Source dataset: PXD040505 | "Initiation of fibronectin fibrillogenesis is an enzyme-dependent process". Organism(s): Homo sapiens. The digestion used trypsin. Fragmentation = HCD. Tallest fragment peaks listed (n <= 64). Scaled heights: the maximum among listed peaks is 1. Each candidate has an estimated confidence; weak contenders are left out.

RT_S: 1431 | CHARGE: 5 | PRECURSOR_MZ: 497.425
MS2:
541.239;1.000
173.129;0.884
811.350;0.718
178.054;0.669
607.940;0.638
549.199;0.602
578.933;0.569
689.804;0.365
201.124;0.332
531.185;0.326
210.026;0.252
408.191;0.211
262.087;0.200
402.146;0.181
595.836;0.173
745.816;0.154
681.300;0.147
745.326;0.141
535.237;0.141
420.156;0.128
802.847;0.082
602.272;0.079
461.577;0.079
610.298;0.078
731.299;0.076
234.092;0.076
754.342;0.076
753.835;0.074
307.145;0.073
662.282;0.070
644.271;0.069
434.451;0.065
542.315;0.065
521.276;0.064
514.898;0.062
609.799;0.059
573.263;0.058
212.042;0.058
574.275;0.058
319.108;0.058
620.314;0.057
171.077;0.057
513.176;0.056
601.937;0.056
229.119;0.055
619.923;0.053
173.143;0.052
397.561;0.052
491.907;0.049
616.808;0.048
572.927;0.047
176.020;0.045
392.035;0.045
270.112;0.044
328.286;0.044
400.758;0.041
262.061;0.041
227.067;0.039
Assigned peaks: 307.145: y2, 408.191: y3, 521.276: y4, 574.275: y9(2+), 609.799: y10(2+), 689.804: y11(2+), 753.835: y12(2+), 811.350: y13(2+), 541.239: y13(3+), 578.933: y14(3+), 607.940: y15(3+), 262.087: b2, 319.108: b3, 420.156: b4, 549.199: b5, 662.282: b6, 681.300: y11-NH3(2+), 745.326: y12-NH3(2+), 802.847: y13-NH3(2+), 402.146: b4-H2O, 531.185: b5-H2O, 644.271: b6-H2O, 731.299: b7-H2O, 234.092: a2, 173.129: internal-LS-CO, 201.124: internal-LS, 229.119: internal-LD, 610.298: y10(2+)+i, 754.342: y12(2+)+i
Matches:
#1 C[+57.0215]TGTELSLDQC[+57.0215]AHHGTH[+57.0215]ITC[+57.0215]K	0.25
#2 C[+57.0215]TGTELSLDQC[+57.0215]AH[+57.0215]HGTHITC[+57.0215]K	0.25
#3 C[+57.0215]TGTELSLDQC[+57.0215]AHH[+57.0215]GTHITC[+57.0215]K	0.25